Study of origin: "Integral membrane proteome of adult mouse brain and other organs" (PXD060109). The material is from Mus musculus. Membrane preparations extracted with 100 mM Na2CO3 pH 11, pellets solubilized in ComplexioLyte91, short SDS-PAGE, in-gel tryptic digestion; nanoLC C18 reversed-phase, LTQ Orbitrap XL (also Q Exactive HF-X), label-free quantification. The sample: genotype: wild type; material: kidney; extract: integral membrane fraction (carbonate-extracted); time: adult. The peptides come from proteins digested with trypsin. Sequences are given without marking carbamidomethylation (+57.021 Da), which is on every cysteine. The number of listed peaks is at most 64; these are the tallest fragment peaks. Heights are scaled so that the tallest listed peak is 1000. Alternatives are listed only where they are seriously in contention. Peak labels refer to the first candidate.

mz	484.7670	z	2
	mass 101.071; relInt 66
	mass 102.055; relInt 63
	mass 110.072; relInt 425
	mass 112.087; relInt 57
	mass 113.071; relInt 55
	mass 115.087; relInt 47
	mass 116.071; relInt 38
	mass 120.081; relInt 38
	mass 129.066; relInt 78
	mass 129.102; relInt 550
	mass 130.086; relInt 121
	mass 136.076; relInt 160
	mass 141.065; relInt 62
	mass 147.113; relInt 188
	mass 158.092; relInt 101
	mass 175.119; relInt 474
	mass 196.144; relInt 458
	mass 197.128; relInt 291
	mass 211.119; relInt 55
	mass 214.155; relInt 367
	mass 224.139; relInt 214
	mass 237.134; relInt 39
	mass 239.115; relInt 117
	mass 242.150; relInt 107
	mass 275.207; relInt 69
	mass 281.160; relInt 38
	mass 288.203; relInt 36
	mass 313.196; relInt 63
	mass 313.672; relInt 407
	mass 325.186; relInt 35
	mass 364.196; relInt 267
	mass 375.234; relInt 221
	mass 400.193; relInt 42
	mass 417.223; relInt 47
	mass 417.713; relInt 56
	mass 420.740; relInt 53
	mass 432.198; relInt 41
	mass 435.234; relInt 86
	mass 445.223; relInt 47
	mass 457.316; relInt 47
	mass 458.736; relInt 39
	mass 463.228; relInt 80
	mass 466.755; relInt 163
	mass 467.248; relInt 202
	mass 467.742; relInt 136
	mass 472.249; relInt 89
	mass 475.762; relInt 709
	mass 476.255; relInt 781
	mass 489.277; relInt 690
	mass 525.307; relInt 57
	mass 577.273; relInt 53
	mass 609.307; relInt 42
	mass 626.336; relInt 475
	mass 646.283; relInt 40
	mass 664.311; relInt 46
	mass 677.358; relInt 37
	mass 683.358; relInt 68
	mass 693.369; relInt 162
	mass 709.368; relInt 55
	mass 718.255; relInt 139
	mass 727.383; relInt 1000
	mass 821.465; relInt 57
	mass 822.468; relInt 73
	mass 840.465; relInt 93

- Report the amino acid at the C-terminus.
  Arginine, R.

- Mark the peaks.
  [(175.119, "y1 +R"), (288.203, "y2 +I"), (375.234, "y3 +S"), (489.277, "y4 +N"), (626.336, "y5 +H"), (313.672, "y5^2+"), (727.383, "y6 +T"), (364.196, "y6^2+"), (840.465, "y7 +L"), (420.740, "y7^2+"), (242.150, "b2 +QL"), (158.092, "y1-17"), (472.249, "y4-17"), (609.307, "y5-17"), (709.368, "y6-18"), (224.139, "b2-18"), (325.186, "b3-18"), (463.228, "b4-17"), (577.273, "b5-17"), (664.311, "b6-17"), (101.071, "a1"), (214.155, "a2"), (475.762, "precursor-18^2+"), (476.255, "precursor-17^2+"), (211.119, "internal TH-28"), (239.115, "internal TH"), (110.072, "imm. H"), (112.087, "imm. R-17")]

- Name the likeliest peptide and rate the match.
  QLTHNSIR (prob. 99%)

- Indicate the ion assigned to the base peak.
  What appears at m/z 727.383 is y6, namely the last 6 residues (THNSIR), charge 1+.

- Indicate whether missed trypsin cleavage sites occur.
  Missed sites: 0.

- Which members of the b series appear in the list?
  b2.

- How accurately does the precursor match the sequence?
  With a calculated m/z of 484.7672, the error comes to -0.5 ppm.